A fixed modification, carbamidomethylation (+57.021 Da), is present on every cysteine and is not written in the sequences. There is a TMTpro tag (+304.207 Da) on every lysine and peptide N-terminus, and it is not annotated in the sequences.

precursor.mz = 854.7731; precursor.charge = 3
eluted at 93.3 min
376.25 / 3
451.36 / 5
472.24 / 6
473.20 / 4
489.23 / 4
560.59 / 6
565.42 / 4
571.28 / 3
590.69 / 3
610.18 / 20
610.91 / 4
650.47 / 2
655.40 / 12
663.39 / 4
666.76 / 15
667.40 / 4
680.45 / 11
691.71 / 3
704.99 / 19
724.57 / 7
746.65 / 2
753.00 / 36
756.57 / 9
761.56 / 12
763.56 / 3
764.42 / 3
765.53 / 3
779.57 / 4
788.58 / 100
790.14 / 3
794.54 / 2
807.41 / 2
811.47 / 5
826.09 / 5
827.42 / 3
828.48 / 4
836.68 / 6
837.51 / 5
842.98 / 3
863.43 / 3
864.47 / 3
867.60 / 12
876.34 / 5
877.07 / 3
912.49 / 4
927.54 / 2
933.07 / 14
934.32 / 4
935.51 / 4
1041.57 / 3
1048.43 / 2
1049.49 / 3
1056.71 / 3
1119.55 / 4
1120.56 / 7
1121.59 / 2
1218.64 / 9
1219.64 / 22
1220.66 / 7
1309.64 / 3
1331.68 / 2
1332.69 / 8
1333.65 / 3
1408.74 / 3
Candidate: CINDPYLEVLETMDNK
Match confidence: probable, 90%
Other possibilities: none
Modifications: only the fixed ones
Calculated monoisotopic mass: 2561.3003 Da
Mass error: -1.1 ppm
Bond coverage: 9 of 15
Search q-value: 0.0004
Protein match: H(+)/Cl(-) exchange transporter 6 (CLCN6, P51797)
Location: 56-71
Observed mass: 2561.297 Da
Order not fixed by the main ion series: C1-D4, P5-E8
Fragment matches:
376.25 / 3 ?
451.36 / 5 y1
472.24 / 6 ?
473.20 / 4 ?
489.23 / 4 ?
560.59 / 6 ?
565.42 / 4 y2
571.28 / 3 ?
590.69 / 3 ?
610.18 / 20 ?
610.91 / 4 ?
650.47 / 2 ?
655.40 / 12 b8 2+
663.39 / 4 y3-NH3
666.76 / 15 ?
667.40 / 4 ?
680.45 / 11 y3
691.71 / 3 ?
704.99 / 19 b9 2+
724.57 / 7 ?
746.65 / 2 ?
753.00 / 36 ?
756.57 / 9 ?
761.56 / 12 b10 2+
763.56 / 3 ?
764.42 / 3 ?
765.53 / 3 ?
779.57 / 4 ?
788.58 / 100 ?
790.14 / 3 ?
794.54 / 2 ?
807.41 / 2 b4
811.47 / 5 y4
826.09 / 5 b11 2+
827.42 / 3 ?
828.48 / 4 ?
836.68 / 6 ?
837.51 / 5 ?
842.98 / 3 ?
863.43 / 3 ?
864.47 / 3 ?
867.60 / 12 b12-H2O 2+
876.34 / 5 ?
877.07 / 3 ?
912.49 / 4 y5
927.54 / 2 ?
933.07 / 14 b13-H2O 2+
934.32 / 4 ?
935.51 / 4 ?
1041.57 / 3 y6
1048.43 / 2 ?
1049.49 / 3 ?
1056.71 / 3 b15 2+
1119.55 / 4 ?
1120.56 / 7 ?
1121.59 / 2 ?
1218.64 / 9 ?
1219.64 / 22 ?
1220.66 / 7 ?
1309.64 / 3 b8
1331.68 / 2 ?
1332.69 / 8 ?
1333.65 / 3 ?
1408.74 / 3 b9

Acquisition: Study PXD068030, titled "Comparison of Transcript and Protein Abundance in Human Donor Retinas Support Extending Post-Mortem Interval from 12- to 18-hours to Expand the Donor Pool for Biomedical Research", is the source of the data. Sample source (organism): Homo sapiens. Sample conditions: material: retina (macular punch inferior to fovea); mixed in multiplex: post-mortem interval 12 h and 18 h, 7 donors; fraction: high pH fraction 24% acetonitrile. Protease used: trypsin. Acquisition: CID on Orbitrap Eclipse. Fragments were measured at unit resolution, so match them within 0.5 m/z.